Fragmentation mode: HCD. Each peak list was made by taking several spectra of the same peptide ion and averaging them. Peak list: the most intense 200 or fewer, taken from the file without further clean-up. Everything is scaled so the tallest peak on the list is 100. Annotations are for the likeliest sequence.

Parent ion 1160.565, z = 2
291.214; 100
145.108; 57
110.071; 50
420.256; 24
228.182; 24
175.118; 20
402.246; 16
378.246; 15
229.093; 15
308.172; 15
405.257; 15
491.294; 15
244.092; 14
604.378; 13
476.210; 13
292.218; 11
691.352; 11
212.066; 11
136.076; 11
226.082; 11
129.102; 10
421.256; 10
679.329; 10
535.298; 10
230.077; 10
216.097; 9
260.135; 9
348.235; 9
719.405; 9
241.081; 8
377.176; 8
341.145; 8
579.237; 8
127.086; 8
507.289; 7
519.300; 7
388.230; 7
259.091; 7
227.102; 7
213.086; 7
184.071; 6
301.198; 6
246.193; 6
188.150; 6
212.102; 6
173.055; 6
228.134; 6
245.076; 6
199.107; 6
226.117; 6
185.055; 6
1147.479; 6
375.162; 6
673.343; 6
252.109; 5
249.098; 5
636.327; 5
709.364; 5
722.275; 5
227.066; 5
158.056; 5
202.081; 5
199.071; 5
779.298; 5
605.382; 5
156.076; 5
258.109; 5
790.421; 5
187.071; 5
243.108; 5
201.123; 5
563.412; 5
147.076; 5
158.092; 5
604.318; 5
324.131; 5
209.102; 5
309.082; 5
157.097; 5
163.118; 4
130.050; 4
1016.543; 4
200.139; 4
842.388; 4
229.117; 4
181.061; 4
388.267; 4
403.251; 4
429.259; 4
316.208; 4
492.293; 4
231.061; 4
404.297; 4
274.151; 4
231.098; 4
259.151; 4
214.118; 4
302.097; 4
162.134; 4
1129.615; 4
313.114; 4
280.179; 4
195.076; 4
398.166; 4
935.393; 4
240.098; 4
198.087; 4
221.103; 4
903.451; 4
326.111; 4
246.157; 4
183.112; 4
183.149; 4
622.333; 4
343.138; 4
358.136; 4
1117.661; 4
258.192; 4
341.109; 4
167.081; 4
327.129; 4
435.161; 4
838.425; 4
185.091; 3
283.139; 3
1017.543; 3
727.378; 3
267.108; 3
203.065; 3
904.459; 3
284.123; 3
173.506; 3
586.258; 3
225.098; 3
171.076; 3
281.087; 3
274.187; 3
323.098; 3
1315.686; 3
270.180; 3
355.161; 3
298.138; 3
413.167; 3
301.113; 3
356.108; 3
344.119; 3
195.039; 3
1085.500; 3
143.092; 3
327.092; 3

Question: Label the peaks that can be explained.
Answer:
- 291.214: y1 +K[iTRAQ4plex]
- 405.257: y2 +N
- 519.300: y3 +N
- 679.329: y4 +C[Carbamidomethyl]
- 842.388: y5 +Y
- 308.172: b1 +[iTRAQ4plex]-Y
- 535.298: b3 +IN
- 622.333: b4 +S
- 709.364: b5 +S
- 274.187: y1-NH3
- 388.230: y2-NH3
- 604.318: b4-H2O
- 691.352: b5-H2O
- 790.421: b6-H2O
- 280.179: a1
- 343.138: internal NNN
- 136.076: imm(Y)
- 145.108: whole tag
- 292.218: y1 isotope

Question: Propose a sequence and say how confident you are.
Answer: [iTRAQ4plex]-YINSSVLSQNNNYC[Carbamidomethyl]NNK[iTRAQ4plex] - secure